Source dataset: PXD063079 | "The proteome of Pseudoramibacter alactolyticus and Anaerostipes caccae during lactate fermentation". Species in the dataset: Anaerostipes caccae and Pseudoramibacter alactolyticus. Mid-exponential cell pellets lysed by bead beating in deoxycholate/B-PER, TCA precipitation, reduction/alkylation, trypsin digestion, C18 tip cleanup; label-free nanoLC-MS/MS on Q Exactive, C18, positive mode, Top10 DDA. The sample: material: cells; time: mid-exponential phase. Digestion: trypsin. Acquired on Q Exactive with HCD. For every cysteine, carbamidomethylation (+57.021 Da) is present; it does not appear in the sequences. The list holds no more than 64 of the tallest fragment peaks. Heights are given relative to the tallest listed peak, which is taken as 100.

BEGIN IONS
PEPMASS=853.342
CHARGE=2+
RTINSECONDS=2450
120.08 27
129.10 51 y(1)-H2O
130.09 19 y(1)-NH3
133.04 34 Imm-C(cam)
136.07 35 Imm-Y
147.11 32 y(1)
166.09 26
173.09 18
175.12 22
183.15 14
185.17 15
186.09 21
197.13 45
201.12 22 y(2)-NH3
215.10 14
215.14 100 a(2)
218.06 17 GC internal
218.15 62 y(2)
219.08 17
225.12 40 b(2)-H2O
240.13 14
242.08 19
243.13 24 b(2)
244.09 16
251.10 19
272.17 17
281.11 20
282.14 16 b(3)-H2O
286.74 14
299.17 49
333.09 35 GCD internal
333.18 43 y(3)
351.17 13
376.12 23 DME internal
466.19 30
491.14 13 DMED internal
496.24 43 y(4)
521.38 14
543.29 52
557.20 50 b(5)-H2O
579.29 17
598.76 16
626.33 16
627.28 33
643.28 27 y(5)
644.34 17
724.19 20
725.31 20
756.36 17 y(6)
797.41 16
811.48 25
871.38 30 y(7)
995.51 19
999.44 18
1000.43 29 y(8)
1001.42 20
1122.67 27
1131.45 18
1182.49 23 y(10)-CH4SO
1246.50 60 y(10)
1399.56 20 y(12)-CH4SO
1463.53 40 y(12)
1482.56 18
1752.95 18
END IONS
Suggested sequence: ELGCDMEDIM(+15.99)YDAK
ID confidence: 99%
Could also be: none in contention
Mods: oxidation on M10 | Theoretical neutral mass: 1704.6681 Da | Backbone bonds with an ion: 10 of 13 | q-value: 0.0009 | Protein match: FAD dependent oxidoreductase (HMP0721_2298, E6MJW3) | Organism: Pseudoramibacter alactolyticus | Measured neutral mass: 1704.669 Da | Order taken from the database: E1-L2, G3-C4, D5-M6